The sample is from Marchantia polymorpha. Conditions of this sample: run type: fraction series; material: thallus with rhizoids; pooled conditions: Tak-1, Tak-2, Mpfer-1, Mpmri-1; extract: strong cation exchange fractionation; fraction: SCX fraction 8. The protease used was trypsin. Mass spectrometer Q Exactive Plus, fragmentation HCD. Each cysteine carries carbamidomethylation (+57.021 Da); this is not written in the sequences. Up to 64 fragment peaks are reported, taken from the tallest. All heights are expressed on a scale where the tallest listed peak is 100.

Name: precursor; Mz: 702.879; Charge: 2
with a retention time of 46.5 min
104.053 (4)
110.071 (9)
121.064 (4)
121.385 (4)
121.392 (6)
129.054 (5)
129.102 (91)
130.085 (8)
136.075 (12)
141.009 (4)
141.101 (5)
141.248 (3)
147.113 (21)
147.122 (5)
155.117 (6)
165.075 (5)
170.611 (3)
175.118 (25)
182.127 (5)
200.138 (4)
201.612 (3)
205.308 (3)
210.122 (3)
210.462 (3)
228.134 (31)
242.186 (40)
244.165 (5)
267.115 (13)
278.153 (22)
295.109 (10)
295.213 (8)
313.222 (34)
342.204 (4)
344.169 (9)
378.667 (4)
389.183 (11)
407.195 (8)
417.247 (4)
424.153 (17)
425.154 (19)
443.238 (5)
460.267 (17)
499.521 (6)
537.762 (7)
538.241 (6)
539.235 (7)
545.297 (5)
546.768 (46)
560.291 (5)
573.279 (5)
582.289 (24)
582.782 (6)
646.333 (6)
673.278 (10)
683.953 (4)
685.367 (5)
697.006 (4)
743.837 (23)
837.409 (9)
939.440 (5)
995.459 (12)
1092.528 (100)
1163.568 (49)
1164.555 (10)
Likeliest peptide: LKAPGTYEQLER
Match confidence: very high, 99%
Mods: none
Formula: C62H101N17O20
Share of listed intensity explained: 44%
Backbone bonds with an ion: 6 of 11
Measured neutral mass: 1403.743 Da
Assigned peaks: 136.08 -> immonium Y; 175.12 -> y1; 200.14 -> KA internal; 242.19 -> b2; 295.21 -> b3-H2O; 313.22 -> b3; 417.25 -> y3; 537.76 -> y9-H2O^2; 546.77 -> y9^2; 573.28 -> y10-H2O^2; 582.29 -> y10^2; 646.33 -> y11^2; 837.41 -> y6; 1092.53 -> y9; 1163.57 -> y10